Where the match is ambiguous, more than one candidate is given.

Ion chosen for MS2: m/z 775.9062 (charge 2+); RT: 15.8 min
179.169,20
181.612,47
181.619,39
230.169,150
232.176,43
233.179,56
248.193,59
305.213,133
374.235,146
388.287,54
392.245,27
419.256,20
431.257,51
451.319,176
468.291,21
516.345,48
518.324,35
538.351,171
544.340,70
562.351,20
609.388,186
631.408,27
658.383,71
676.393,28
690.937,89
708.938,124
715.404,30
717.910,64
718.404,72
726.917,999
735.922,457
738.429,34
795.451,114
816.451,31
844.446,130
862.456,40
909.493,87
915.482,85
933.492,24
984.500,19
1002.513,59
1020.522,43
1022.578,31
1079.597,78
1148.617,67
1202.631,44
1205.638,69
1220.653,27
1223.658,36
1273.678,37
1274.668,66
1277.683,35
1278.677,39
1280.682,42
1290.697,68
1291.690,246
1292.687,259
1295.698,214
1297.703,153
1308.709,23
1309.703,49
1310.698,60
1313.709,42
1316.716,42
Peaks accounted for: tag ion = 305.213, b2-98 = 431.257, y1 = 451.319, y2 = 538.351, b3-98 = 544.340, y3 = 609.388, b4-98 = 658.383, b5-98 = 715.404, parent-98^2 = 726.917, y4 = 738.429, y5 = 795.451, b6-98 = 844.446, y6 = 909.493, b7-98 = 915.482, b8-98 = 1002.513, y7 = 1022.578, y8 = 1079.597
Candidate peptides:
#1 (+304.21)-S(+79.97)GLNGEASK(+304.21)	0.99
Molecular formula: C50[13C]14H110N13[15N]4O24P; Calculated monoisotopic mass: 1549.7998 Da; Mass error: -1.3 ppm; Intensity explained: 42%; From protein: CD44 antigen (CD44, P16070); Organism: Homo sapiens; Observed mass: 1549.798 Da; Peptide ends: one end was not made by the enzyme; Order not shown by the fragments: none

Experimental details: The material is from Homo sapiens. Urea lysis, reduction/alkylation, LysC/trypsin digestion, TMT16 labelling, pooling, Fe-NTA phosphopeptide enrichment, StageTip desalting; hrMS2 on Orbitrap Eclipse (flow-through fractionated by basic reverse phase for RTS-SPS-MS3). Sample details: strain: RPE1; material: cells; tmt mix: wild type and Cdh1 mutant, barasertib and untreated. Peptides were generated by digestion with trypsin. Instrument used: Orbitrap Eclipse. Fragmentation used: HCD.